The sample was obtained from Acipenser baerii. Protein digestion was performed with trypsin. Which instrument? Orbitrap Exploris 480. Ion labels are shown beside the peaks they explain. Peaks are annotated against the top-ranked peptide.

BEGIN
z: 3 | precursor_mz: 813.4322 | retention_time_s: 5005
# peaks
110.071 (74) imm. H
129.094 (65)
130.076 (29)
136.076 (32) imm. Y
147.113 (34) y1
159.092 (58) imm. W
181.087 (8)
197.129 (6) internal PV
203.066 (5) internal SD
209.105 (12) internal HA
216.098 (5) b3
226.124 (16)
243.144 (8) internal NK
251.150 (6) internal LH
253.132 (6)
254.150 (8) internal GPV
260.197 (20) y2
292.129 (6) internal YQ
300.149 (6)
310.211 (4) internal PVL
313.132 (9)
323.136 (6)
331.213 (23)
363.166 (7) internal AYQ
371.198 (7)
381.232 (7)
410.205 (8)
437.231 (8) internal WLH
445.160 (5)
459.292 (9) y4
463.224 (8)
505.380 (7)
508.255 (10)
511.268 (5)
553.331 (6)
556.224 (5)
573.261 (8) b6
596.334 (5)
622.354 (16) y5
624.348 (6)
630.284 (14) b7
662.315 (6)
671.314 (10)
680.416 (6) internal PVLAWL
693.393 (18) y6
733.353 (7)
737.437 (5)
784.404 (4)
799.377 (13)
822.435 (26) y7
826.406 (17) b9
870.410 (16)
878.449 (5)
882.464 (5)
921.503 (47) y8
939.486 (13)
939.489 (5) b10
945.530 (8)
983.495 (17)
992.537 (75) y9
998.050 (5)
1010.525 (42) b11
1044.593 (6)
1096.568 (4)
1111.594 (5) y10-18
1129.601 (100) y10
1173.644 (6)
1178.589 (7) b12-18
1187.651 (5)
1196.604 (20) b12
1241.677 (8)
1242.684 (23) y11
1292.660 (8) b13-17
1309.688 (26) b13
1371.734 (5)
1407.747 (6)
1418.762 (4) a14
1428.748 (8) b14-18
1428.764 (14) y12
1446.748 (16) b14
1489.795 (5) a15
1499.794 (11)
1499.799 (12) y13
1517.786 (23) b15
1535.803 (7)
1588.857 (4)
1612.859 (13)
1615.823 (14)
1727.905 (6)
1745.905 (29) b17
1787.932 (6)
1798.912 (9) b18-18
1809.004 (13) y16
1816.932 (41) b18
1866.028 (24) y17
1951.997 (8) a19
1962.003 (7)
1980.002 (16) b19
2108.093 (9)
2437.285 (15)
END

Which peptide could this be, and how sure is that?
GASDNKGPVLAWLHAVEAYQALK [near certain, 99%]

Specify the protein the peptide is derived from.
Beta-Ala-His dipeptidase (EOD39_5333, A0A444UEL7, Acipenser ruthenus), residues 137 to 159 (not unique: other genes encoding it, 1).

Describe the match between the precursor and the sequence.
A theoretical m/z of 813.4324 puts the error at -0.3 ppm.

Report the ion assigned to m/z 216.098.
At m/z 216.098 the ion is b3, which denotes the first 3 residues (GAS), charge 1+.

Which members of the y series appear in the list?
y1, y2, y4, y5, y6, y7, y8, y9, y10, y11, y12, y13, y16 and y17.